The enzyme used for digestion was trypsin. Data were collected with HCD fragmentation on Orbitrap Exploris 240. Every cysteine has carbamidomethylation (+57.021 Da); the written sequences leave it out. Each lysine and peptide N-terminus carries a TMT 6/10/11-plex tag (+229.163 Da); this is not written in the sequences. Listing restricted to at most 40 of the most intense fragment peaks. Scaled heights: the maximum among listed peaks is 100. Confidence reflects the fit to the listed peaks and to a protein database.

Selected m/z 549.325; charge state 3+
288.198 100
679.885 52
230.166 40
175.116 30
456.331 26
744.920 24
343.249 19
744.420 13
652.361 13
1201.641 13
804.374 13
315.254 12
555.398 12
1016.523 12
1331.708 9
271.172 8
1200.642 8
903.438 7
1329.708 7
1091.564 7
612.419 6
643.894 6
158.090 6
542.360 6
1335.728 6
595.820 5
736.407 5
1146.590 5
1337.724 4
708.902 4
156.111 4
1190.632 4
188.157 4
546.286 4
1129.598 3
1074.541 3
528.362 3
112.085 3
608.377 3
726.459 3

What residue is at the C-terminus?
The residue is arginine (R).

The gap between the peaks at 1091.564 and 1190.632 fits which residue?
The observed gap, 99.068, agrees with the residue mass of valine (V), 99.068.

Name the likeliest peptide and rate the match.
ILVGNKCDLR (firm, 99%)

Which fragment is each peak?
y1 = 175.116 | y2 = 288.198 | y7 = 1091.564 | y7²⁺ = 546.286 | y8 = 1190.632 | y8²⁺ = 595.820 | y9²⁺ = 652.361 | b1 = 343.249 | b2 = 456.331 | b3 = 555.398 | b4 = 612.419 | b5 = 726.459 | b6²⁺ = 542.360 | b8²⁺ = 679.885 | y1-NH3 = 158.090 | y2-NH3 = 271.172 | y7-NH3 = 1074.541 | a1 = 315.254 | imm. R-NH3 = 112.085 | tag ion = 230.166